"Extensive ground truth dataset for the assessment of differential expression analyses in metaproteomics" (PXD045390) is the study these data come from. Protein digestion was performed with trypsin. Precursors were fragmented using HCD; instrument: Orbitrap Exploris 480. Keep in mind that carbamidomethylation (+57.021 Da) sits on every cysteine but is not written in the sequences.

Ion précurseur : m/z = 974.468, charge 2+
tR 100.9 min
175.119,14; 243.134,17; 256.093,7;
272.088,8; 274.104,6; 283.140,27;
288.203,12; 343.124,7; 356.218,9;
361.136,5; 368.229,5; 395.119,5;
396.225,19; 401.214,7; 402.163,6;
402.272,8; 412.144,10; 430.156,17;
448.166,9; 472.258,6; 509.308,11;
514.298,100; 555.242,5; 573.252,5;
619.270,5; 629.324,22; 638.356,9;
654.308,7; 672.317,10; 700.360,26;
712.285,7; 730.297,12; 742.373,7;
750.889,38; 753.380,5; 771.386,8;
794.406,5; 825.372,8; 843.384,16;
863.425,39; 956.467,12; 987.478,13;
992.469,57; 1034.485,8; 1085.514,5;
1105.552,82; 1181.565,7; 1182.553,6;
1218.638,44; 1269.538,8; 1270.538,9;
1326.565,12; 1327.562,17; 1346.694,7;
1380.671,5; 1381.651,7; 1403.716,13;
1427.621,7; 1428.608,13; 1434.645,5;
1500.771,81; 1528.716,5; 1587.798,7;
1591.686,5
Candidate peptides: {"ASDSSPGQIIEYADPELR": 0.99}
Elemental formula: C83H130N22O32
Monoisotopic mass: 1946.9222 Da
Share of listed intensity explained: 77%
Backbone bonds with an ion: 14 of 17
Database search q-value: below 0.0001
Neutral mass: 1946.921 Da
Residues the ladder does not order: A1-D3, P15-E16
Assignments:
  514.298 y(4)
  1105.552 y(9)
  1500.771 y(13)
  992.469 y(8)
  1218.638 y(10)
  863.425 y(7)
  750.889 y(13) 2+
  283.140 internal PGQ
  700.360 y(6)
  629.324 y(5)
  396.225 internal PGQI
  430.156 b(5)-H2O
  243.134 internal IE
  843.384 b(9)
  175.119 y(1)
  1403.716 y(12)
  288.203 y(2)
  730.297 b(8)
  956.467 b(10)
  509.308 internal PGQII
  356.218 internal IIE
  448.166 b(5)
  825.372 b(9)-H2O
  1346.694 y(11)
  256.093 b(3)-H2O
  742.373 y(13)-NH3 2+
  712.285 b(8)-H2O
  1587.798 y(14)
  343.124 b(4)-H2O
  274.104 b(3)
  361.136 b(4)
  794.406 y(14) 2+
  1085.514 b(11)
  1434.645 b(14)